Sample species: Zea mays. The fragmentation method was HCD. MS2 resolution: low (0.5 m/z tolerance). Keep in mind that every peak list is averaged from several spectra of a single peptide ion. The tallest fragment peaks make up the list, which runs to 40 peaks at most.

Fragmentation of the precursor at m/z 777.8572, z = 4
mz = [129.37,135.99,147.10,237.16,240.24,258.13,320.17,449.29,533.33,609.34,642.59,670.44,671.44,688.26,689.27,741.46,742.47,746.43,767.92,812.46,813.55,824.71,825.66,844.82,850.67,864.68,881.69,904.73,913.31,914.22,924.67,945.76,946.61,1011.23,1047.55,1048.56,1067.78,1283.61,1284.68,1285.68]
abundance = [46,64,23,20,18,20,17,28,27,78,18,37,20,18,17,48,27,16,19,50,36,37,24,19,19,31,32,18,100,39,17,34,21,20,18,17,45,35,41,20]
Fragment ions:
147.10  y(1)
533.33  y(4)
670.44  y(5)
741.46  y(6)
812.46  y(7)
864.68  y(15)²⁺
913.31  y(16)²⁺
609.34  y(16)³⁺
688.26  y(18)³⁺
844.82  y(22)³⁺
320.17  b(3)
449.29  b(4)
1047.55  b(9)
1283.61  b(11)
642.59  b(11)²⁺
824.71  b(15)²⁺
1067.78  b(19)²⁺
904.73  y(16)-H2O²⁺
945.76  b(17)²⁺ or b(25)³⁺
135.99  imm(Y)
671.44  y(5) M+1
742.47  y(6) M+1
Sequence: DGFEEEKPDVHPPAVLEEN[Deamidated]YAAHEEQK
Chance of being right: 90%
Competing matches: DGFEEEKPDVHPPAVLEENYAAHEEQ[Deamidated]K, 5%
Positional isomers that this scan does not fully resolve.
PTMs: deamidation on N19